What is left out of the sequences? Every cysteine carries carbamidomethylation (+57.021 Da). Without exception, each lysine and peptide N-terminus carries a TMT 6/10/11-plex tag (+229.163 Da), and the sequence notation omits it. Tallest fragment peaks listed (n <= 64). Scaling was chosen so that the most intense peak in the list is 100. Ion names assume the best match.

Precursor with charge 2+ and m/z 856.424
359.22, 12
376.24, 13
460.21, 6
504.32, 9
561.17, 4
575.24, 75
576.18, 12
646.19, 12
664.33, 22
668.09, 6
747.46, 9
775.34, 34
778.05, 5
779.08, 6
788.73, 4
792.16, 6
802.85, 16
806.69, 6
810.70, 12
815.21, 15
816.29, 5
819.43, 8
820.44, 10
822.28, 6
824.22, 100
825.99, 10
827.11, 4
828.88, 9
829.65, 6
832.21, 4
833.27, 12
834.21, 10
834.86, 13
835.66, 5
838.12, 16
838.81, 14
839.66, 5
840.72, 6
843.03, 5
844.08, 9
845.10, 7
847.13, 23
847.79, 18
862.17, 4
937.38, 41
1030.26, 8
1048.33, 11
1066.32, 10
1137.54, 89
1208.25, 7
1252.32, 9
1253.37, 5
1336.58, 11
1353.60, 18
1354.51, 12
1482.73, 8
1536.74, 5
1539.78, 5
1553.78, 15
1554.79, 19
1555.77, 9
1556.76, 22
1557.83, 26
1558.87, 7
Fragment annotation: y1 (376.24) | y2 (504.32) | y3 (664.33) | y5 (937.38) | y7 (1137.54) | y9 (1353.60) | b1 (359.22) | b2 (460.21) | b3 (575.24) | b4 (646.19) | b5 (775.34) | b9 (1336.58) | b3 13C (576.18) | y9 13C (1354.51)
Assignment: ETDAESWCQK (99%)
Intensity explained: 39% | Bond coverage: 8 of 9 | From protein: tRNA-splicing endonuclease subunit Sen54 (TSEN54, Q7Z6J9) | Protein's organism: Homo sapiens | Neutral mass: 1710.833 Da

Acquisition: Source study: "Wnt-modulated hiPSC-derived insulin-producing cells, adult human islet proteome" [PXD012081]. Origin (species): Homo sapiens. Sample details: run type: fraction series; material: hiPSC-derived pancreatic endocrine cells and adult pancreatic islets (mixed in TMT pool); extract: basic pH reversed-phase peptide fraction. Enzymatic digestion was performed using trypsin. The peptide ions were fragmented by CID; the mass spectrometer was Orbitrap Fusion. The fragment scans are low resolution (about ±0.5 m/z).